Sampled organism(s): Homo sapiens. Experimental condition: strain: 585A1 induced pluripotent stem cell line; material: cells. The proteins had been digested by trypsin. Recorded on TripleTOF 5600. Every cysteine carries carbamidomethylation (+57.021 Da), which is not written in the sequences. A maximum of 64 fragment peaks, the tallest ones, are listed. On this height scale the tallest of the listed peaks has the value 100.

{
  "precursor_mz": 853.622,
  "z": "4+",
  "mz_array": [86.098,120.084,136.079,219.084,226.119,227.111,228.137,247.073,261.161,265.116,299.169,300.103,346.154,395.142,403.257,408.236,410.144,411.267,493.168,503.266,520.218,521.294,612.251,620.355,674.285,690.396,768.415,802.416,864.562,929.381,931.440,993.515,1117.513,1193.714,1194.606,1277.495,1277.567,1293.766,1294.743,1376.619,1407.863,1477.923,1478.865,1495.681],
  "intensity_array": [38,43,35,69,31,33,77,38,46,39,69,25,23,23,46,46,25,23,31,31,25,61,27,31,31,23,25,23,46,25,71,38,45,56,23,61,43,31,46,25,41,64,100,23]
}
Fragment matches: 261.161 = y2 +NK, 408.236 = y3 +F, 931.440 = y7, 1117.513 = y9 +DA, 1277.567 = y10 +C, 1376.619 = y11 +V, 247.073 = b2 +DM, 410.144 = b3 +Y, 219.084 = a2, 395.142 = internal AYC, 86.098 = L/I immonium, 120.084 = F immonium, 136.079 = Y immonium
Possible identities:
- DMYTFDSSPEAAQQTYSLVCDAYCSLFNK	60%
- anything else	40%
Neutral mass: 3410.459 Da